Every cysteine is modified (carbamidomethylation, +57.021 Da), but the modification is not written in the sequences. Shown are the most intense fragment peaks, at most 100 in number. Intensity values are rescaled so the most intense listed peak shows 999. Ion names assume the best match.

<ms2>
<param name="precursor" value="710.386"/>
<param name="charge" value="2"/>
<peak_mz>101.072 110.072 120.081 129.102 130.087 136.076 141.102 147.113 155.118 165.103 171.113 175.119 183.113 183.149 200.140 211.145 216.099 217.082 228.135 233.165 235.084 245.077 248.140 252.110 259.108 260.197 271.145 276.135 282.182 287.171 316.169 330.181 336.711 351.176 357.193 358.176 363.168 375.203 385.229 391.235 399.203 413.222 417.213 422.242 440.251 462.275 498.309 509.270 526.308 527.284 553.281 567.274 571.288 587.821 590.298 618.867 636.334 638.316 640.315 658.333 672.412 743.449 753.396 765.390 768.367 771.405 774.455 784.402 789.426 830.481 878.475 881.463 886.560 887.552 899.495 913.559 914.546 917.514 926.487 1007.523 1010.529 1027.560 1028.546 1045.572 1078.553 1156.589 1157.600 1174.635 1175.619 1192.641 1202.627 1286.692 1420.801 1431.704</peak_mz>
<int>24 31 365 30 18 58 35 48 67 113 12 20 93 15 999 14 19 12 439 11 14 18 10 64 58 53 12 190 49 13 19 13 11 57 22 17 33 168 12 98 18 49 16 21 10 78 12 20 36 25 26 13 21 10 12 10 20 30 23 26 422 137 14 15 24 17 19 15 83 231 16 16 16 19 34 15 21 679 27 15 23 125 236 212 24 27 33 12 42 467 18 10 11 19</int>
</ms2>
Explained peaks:
147.113 → y1
260.197 → y2
391.235 → y3
462.275 → y4
672.412 → y6
336.711 → y6++
743.449 → y7
830.481 → y8
917.514 → y9
1045.572 → y10
1192.641 → y11
228.135 → b2
375.203 → b3
590.298 → b5
129.102 → y1-H2O
130.087 → y1-NH3
899.495 → y9-H2O
1027.560 → y10-H2O
1028.546 → y10-NH3
1174.635 → y11-H2O
1175.619 → y11-NH3
587.821 → y11-H2O++
357.193 → b3-H2O
358.176 → b3-NH3
200.140 → a2
183.149 → PL-CO internal
211.145 → PL internal
216.099 → QS internal
248.140 → FQ-CO internal
276.135 → FQ internal
282.182 → APL internal
316.169 → LAM internal
363.168 → FQS internal
413.222 → PLAM internal
526.308 → PLAML internal
101.072 → imm Q
120.081 → imm F
Peptide: NIFQSSAPLAMLK, 0.99
PTMs: none
Monoisotopic mass: 1418.7592 Da
Measured neutral mass: 1418.757 Da

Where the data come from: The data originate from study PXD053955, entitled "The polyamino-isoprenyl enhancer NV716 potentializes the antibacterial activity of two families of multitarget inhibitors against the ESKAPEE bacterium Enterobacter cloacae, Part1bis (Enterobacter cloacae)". Species sampled: Enterobacter cloacae. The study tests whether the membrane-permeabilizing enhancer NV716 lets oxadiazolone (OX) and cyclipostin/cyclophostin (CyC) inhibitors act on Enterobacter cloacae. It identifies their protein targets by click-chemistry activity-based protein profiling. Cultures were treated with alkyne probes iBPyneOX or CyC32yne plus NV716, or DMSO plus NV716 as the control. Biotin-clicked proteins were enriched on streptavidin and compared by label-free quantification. The digestion used trypsin. Spectra were acquired on Q Exactive Plus. Fragments with a clear isotope pattern were recalculated as singly charged ions.